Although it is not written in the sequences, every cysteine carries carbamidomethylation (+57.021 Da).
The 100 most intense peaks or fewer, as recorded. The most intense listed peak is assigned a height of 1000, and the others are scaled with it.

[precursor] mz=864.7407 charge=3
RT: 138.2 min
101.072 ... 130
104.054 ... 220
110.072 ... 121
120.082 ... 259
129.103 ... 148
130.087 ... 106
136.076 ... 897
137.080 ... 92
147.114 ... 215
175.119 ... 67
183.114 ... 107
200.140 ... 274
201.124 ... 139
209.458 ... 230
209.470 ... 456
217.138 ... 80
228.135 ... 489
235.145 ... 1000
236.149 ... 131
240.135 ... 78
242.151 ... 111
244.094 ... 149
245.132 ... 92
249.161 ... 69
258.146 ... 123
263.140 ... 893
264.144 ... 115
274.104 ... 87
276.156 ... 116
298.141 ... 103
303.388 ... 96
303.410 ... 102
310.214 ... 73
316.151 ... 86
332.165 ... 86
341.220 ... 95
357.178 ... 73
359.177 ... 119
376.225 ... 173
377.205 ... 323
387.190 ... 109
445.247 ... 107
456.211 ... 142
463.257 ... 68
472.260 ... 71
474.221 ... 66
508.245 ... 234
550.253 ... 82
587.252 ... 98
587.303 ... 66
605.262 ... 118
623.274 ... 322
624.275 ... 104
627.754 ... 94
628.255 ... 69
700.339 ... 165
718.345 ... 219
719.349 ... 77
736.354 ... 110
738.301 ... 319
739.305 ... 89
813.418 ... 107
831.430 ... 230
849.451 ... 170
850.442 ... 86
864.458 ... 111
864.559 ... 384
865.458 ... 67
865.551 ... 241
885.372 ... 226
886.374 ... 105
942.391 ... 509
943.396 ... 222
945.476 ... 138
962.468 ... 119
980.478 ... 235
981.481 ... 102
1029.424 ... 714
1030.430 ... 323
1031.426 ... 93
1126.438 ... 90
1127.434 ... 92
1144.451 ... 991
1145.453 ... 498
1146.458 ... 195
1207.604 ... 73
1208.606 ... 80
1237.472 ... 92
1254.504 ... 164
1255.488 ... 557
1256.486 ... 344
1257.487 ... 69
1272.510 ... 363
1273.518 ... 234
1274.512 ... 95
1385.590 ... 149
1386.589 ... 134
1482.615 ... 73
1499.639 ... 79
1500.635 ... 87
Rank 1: VYLSADSLMLNIQDSGFDDMTEK
Confidence: confident
Mods: none
Elemental formula: C111H174N26O41S2
Explained intensity: 83%
Backbone bonds with an ion: 18 of 22
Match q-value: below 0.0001
Taxon: Drosophila melanogaster
Peak annotations:
| m/z | ion |
|---|---|
| 235.145 | a2+ |
| 1144.451 | y10+ |
| 136.076 | imm. Y |
| 263.140 | b2+ |
| 1029.424 | y9+ |
| 1255.488 | y11-NH3+ |
| 942.391 | y8+ |
| 1145.453 | y10+ M+1 |
| 228.135 | int. LN |
| 1272.510 | y11+ |
| 1256.486 | y11-NH3+ M+1 |
| 377.205 | y3+ |
| 1030.430 | y9+ M+1 |
| 623.274 | y5+ |
| 738.301 | y6+ |
| 200.140 | int. LN-CO |
| 120.082 | imm. F |
| 980.478 | b9+ |
| 1273.518 | y11+ M+1 |
| 508.245 | y4+ |
| 831.430 | b8-H2O+ |
| 885.372 | y7+ |
| 943.396 | y8+ M+1 |
| 104.054 | imm. M |
| 718.345 | b7-H2O+ |
| 147.114 | y1+ |
| 1146.458 | y10+ M+2 |
| 376.225 | b3+ |
| 1254.504 | y11-H2O+ |
| 1385.590 | y12+ |
| 244.094 | int. QD |
| 129.103 | y1-H2O+ |
| 201.124 | int. LS |
| 1386.589 | y12+ M+1 |
| 236.149 | a2+ M+1 |
| 101.072 | imm. Q |
| 258.146 | y2-H2O+ |
| 962.468 | b9-H2O+ |
| 359.177 | int. MLN |
| 605.262 | y5-H2O+ |
| 276.156 | y2+ |
| 264.144 | b2+ M+1 |
| 242.151 | int. IQ |
| 736.354 | b7+ |
| 387.190 | int. LSAD |
| 445.247 | b4-H2O+ |
| 183.114 | int. LS-H2O |
| 130.087 | y1-NH3+ |
| 886.374 | y7+ M+1 |
| 624.275 | y5+ M+1 |
| 298.141 | int. DSL-H2O |
| 981.481 | b9+ M+1 |
| 1274.512 | y11+ M+2 |
| 341.220 | int. LNI |
| 627.754 | y11-H2O++ |
| 1031.426 | y9+ M+2 |
| 1127.434 | y10-NH3+ |
| 245.132 | b2-H2O+ |
| 137.080 | imm. Y M+1 |
| 1126.438 | y10-H2O+ |
| 739.305 | y6+ M+1 |
| 1500.635 | y13+ M+1 |
| 274.104 | int. SAD |
| 332.165 | int. SLM |
| 316.151 | int. DSL |
| 1208.606 | b11+ M+1 |
| 1499.639 | y13+ |
| 719.349 | b7-H2O+ M+1 |
| 357.178 | int. IQD |
| 1207.604 | b11+ |
| 1482.615 | y13-NH3+ |
| 472.260 | int. LMLN |
| 1257.487 | y11-NH3+ M+2 |
| 628.255 | y11-H2O++ M+1 |
| 463.257 | b4+ |

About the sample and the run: Sampled organism(s): Drosophila melanogaster. Enzyme used for proteolysis: trypsin. The method of fragmentation was HCD.